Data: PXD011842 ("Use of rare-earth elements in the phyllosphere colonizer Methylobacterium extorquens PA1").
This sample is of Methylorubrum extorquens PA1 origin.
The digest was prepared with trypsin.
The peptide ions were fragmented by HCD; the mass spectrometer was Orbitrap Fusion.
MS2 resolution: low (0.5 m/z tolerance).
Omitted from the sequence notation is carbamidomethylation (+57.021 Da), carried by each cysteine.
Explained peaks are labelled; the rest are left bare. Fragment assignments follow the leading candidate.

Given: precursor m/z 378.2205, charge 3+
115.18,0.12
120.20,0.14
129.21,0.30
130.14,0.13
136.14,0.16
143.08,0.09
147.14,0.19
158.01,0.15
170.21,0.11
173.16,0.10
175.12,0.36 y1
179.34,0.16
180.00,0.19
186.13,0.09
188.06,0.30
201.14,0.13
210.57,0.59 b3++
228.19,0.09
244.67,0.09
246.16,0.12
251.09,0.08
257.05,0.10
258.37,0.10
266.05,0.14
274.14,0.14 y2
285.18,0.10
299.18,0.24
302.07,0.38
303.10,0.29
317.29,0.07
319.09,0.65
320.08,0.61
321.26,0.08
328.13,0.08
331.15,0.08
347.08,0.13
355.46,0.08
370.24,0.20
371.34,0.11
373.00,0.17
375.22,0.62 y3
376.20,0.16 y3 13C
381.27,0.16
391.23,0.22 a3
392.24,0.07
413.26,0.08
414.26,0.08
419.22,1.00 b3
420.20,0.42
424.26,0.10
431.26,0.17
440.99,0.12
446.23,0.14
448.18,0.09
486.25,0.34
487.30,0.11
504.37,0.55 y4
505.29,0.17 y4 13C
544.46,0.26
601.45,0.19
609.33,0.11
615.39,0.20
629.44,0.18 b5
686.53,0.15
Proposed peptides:
  YRVPLETVR, very strong
Molecular formula: C51H85N15O14
Mass error: -0.3 ppm
Intensity explained: 30%
Protein match: DNA-binding protein, putative transcriptional regulator (KEC54_09040, A0A2N9AUM7)
Observed mass: 1131.640 Da
Order taken from the database: Y1-V3, P4-L5